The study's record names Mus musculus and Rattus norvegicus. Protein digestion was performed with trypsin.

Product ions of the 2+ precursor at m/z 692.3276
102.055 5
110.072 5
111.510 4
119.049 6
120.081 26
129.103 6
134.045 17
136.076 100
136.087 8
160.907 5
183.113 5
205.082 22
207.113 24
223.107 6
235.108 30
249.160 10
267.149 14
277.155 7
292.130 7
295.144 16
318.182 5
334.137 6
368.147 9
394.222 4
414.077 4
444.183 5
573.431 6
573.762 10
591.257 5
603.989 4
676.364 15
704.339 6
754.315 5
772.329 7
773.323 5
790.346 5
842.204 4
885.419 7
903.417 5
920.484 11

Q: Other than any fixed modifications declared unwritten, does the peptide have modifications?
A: Nope.

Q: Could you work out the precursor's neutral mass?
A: 1382.641 Da, which is the difference m/z − 1.00728 multiplied by 2.

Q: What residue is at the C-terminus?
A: Aspartate, written D.

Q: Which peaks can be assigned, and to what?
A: {"imm. F": 120.081, "y1+": 134.045, "imm. Y": 136.076, "y2+": 205.082, "int(FS-CO)": 207.113, "a2+": 223.107, "int(FS)": 235.108, "int(IY-CO)": 249.160, "int(IY)": 277.155, "int(FSG)": 292.130, "int(GFI)": 318.182, "b3-H2O+": 334.137, "y3+": 368.147, "b7-H2O+": 772.329, "b7+": 790.346, "y8+": 885.419, "b8+": 903.417}

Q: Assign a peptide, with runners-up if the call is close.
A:
#1 YSTFSGFIIYAD	high

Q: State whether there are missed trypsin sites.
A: No.